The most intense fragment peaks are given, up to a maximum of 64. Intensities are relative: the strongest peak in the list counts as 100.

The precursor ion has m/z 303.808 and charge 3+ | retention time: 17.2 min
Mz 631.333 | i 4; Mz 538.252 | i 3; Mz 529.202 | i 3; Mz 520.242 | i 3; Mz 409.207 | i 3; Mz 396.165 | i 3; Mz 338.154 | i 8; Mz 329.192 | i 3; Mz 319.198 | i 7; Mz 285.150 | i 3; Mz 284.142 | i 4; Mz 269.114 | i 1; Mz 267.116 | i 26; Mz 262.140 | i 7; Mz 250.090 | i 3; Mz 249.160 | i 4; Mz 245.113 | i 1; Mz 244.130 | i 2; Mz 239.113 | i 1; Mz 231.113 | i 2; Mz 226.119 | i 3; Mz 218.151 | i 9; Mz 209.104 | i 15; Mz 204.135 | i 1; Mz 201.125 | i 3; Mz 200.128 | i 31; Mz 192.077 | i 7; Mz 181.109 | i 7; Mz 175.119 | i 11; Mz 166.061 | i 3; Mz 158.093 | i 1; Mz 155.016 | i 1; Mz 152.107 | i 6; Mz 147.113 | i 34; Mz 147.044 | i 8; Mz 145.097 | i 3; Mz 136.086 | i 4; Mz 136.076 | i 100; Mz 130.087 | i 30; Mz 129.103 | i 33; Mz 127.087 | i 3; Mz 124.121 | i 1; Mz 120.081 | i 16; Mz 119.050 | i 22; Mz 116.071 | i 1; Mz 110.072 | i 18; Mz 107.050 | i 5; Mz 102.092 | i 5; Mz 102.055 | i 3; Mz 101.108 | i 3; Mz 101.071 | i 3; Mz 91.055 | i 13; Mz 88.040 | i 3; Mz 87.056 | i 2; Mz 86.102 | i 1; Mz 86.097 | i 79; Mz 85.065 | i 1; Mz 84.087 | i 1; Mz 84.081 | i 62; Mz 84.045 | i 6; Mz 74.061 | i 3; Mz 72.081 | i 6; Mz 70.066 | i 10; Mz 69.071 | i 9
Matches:
1) YAHEFDK: very high, 99%
Share of listed intensity explained: 50% | Bond coverage: 5 of 6 | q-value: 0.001
Interpreted peaks:
Mz 631.333 | i 4 | ann ?; Mz 538.252 | i 3 | ann y4; Mz 529.202 | i 3 | ann int(HEFD); Mz 520.242 | i 3 | ann y4-H2O; Mz 409.207 | i 3 | ann y3; Mz 396.165 | i 3 | ann ?; Mz 338.154 | i 8 | ann y5++; Mz 329.192 | i 3 | ann ?; Mz 319.198 | i 7 | ann ?; Mz 285.150 | i 3 | ann ?; Mz 284.142 | i 4 | ann ?; Mz 269.114 | i 1 | ann ?; Mz 267.116 | i 26 | ann ?; Mz 262.140 | i 7 | ann y2; Mz 250.090 | i 3 | ann ?; Mz 249.160 | i 4 | ann ?; Mz 245.113 | i 1 | ann y2-NH3; Mz 244.130 | i 2 | ann y2-H2O; Mz 239.113 | i 1 | ann ?; Mz 231.113 | i 2 | ann ?; Mz 226.119 | i 3 | ann ?; Mz 218.151 | i 9 | ann ?; Mz 209.104 | i 15 | ann ?; Mz 204.135 | i 1 | ann ?; Mz 201.125 | i 3 | ann ?; Mz 200.128 | i 31 | ann ?; Mz 192.077 | i 7 | ann ?; Mz 181.109 | i 7 | ann ?; Mz 175.119 | i 11 | ann ?; Mz 166.061 | i 3 | ann ?; Mz 158.093 | i 1 | ann ?; Mz 155.016 | i 1 | ann ?; Mz 152.107 | i 6 | ann ?; Mz 147.113 | i 34 | ann y1; Mz 147.044 | i 8 | ann ?; Mz 145.097 | i 3 | ann ?; Mz 136.086 | i 4 | ann ?; Mz 136.076 | i 100 | ann imm(Y); Mz 130.087 | i 30 | ann y1-NH3; Mz 129.103 | i 33 | ann y1-H2O; Mz 127.087 | i 3 | ann ?; Mz 124.121 | i 1 | ann ?; Mz 120.081 | i 16 | ann imm(F); Mz 119.050 | i 22 | ann ?; Mz 116.071 | i 1 | ann ?; Mz 110.072 | i 18 | ann imm(H); Mz 107.050 | i 5 | ann ?; Mz 102.092 | i 5 | ann ?; Mz 102.055 | i 3 | ann imm(E); Mz 101.108 | i 3 | ann imm(K); Mz 101.071 | i 3 | ann ?; Mz 91.055 | i 13 | ann ?; Mz 88.040 | i 3 | ann imm(D); Mz 87.056 | i 2 | ann ?; Mz 86.102 | i 1 | ann ?; Mz 86.097 | i 79 | ann ?; Mz 85.065 | i 1 | ann ?; Mz 84.087 | i 1 | ann ?; Mz 84.081 | i 62 | ann imm(K-NH3); Mz 84.045 | i 6 | ann imm(E-H2O); Mz 74.061 | i 3 | ann y1++; Mz 72.081 | i 6 | ann ?; Mz 70.066 | i 10 | ann ?; Mz 69.071 | i 9 | ann ?

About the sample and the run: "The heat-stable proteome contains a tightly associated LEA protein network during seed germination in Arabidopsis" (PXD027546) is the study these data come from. The sample originates from Arabidopsis thaliana. Peptides were produced with trypsin as the protease. Instrument = Q Exactive HF; fragmentation = HCD.